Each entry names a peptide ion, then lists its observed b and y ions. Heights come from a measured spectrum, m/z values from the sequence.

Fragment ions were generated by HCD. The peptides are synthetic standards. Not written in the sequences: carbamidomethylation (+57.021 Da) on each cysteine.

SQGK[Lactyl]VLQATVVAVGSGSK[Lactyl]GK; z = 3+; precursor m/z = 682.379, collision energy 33
[692.357,1000] <y7>
[791.426,437] <y8>
[862.463,411] <y9>
[961.531,277] <y10>
[635.336,263] <y6>
[548.304,191] <y5>
[572.304,176] <b5>
[473.235,148] <b4>
[216.098,142] <b2>
[685.388,127] <b6>
[404.250,123] <y3>
[985.531,115] <b9>
[813.446,108] <b7>
[1084.600,107] <b10>
[493.269,99] <b9²⁺>
[407.227,96] <b7²⁺>
[491.282,92] <y4>
[884.484,88] <b8>
[204.134,81] <y2>
[147.113,78] <y1>
[442.745,71] <b8²⁺>
[542.803,46] <b10²⁺>
[1060.600,44] <y11>
[343.198,39] <b6²⁺>
[1183.668,38] <b11>
[592.338,38] <b11²⁺>
[396.217,30] <y8²⁺>
[1161.647,21] <y12>
[273.119,18] <b3>
[1254.705,16] <b12>
[627.856,15] <b12²⁺>
[1232.684,15] <y13>
[481.269,11] <y10²⁺>

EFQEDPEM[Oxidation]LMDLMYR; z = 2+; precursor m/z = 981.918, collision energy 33
[1314.589,1000] <y10>
[582.307,836] <y4>
[697.334,550] <y5>
[941.458,536] <y7>
[828.374,439] <y6>
[338.182,424] <y2>
[469.223,397] <y3>
[175.119,387] <y1>
[1088.494,346] <y8>
[405.177,274] <b3>
[1217.536,268] <y9>
[1429.616,200] <y11>
[277.118,169] <b2>
[657.798,145] <y10²⁺>
[1558.659,140] <y12>

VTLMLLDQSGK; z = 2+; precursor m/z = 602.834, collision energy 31
[647.336,1000] <y6>
[760.420,977] <y7>
[891.460,946] <y8>
[1004.544,623] <y9>
[201.123,551] <b2>
[534.252,288] <y5>
[291.166,262] <y3>
[147.113,242] <y1>
[314.207,236] <b3>
[1105.592,230] <y10>
[419.225,215] <y4>
[204.134,99] <y2>
[445.248,75] <b4>
[380.714,73] <y7²⁺>
[502.776,40] <y9²⁺>
[558.332,32] <b5>
[1058.555,19] <b10>
[914.502,19] <b8>

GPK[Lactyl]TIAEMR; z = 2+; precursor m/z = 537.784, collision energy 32
[720.371,1000] <y6>
[355.198,747] <b3>
[619.323,431] <y5>
[920.487,380] <y7>
[506.239,365] <y4>
[306.159,323] <y2>
[175.119,268] <y1>
[155.081,264] <b2>
[509.273,219] <y8²⁺>
[435.202,118] <y3>
[456.245,97] <b4>
[640.366,12] <b6>
[569.329,10] <b5>
[460.747,3] <y7²⁺>
[1017.540,2] <y8>

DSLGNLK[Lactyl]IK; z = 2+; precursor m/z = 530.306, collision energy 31
[744.461,1000] <y6>
[147.113,443] <y1>
[457.253,323] <b8²⁺>
[460.313,296] <y3>
[857.545,257] <y7>
[203.066,200] <b2>
[260.197,166] <y2>
[687.440,162] <y5>
[573.397,99] <y4>
[429.276,97] <y7²⁺>
[373.172,82] <b4>
[316.150,59] <b3>

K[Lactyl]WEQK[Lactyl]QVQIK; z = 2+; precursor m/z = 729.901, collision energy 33
[1072.600,1000] <y8>
[147.113,633] <y1>
[387.203,440] <b2>
[1258.679,437] <y9>
[260.197,367] <y2>
[388.255,297] <y3>
[487.324,277] <y4>
[615.382,277] <y5>
[815.499,275] <y6>
[656.848,274] <b9²⁺>
[516.245,273] <b3>
[943.557,239] <y7>
[472.282,167] <y7²⁺>
[844.420,155] <b5>
[644.304,117] <b4>
[972.479,106] <b6>

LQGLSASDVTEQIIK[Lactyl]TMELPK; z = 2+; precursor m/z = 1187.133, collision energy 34
[299.171,1000] <b3>
[244.166,729] <y2>
[242.150,587] <b2>
[918.496,318] <y7>
[718.380,267] <y6>
[1031.581,224] <y8>
[1502.813,205] <y12>
[357.250,159] <y3>
[617.333,121] <y5>
[1272.723,119] <y10>
[147.113,116] <y1>
[1401.766,114] <y11>
[486.292,105] <y4>
[1144.665,102] <y9>
[1803.941,73] <y15>
[1962.010,72] <y17>
[1601.882,67] <y13>
[412.255,63] <b4>
[1716.909,56] <y14>
[871.452,49] <b9>
[772.384,39] <b8>
[1101.542,31] <b11>
[499.287,30] <b5>
[1342.685,29] <b13>

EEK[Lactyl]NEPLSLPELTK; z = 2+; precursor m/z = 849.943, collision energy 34
[587.340,1000] <y5>
[997.593,617] <y9>
[147.113,190] <y1>
[459.209,175] <b3>
[787.456,171] <y7>
[361.245,160] <y3>
[1240.678,140] <y11>
[700.424,120] <y6>
[248.160,116] <y2>
[1126.635,99] <y10>
[900.540,82] <y8>
[702.294,55] <b5>

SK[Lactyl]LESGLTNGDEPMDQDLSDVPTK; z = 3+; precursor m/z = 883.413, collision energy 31
[345.213,1000] <y3>
[444.282,963] <y4>
[1345.630,467] <y12>
[147.113,421] <y1>
[288.155,285] <b2>
[646.341,264] <y6>
[673.319,235] <y12²⁺>
[874.452,192] <y8>
[201.123,167] <b3²⁺>
[759.425,147] <y7>
[401.239,130] <b3>
[530.282,119] <b4>
[1117.537,106] <y10>
[1248.578,89] <y11>
[559.309,87] <y5>
[1016.462,81] <y19²⁺>
[1474.673,75] <y13>
[248.160,53] <y2>
[1303.601,37] <b12>
[888.467,37] <b8>
[1589.700,22] <y14>
[787.420,20] <b7>
[380.216,17] <y7²⁺>
[1002.510,17] <y9>
[1059.532,15] <b10>
[1124.500,14] <y21²⁺>
[1174.559,8] <b11>

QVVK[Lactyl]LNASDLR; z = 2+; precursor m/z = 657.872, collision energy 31
[288.203,1000] <y2>
[988.542,876] <y8>
[788.426,723] <y7>
[175.119,657] <y1>
[228.134,607] <b2>
[1087.611,576] <y9>
[675.342,567] <y6>
[327.203,308] <b3>
[561.299,217] <y5>
[490.262,148] <y4>
[544.309,132] <y9²⁺>
[494.775,80] <y8²⁺>
[1186.679,79] <y10>
[403.230,46] <y3>
[1027.542,46] <b9>
[825.483,37] <b7>
[570.817,22] <b10²⁺>
[1140.626,8] <b10>
[912.515,4] <b8>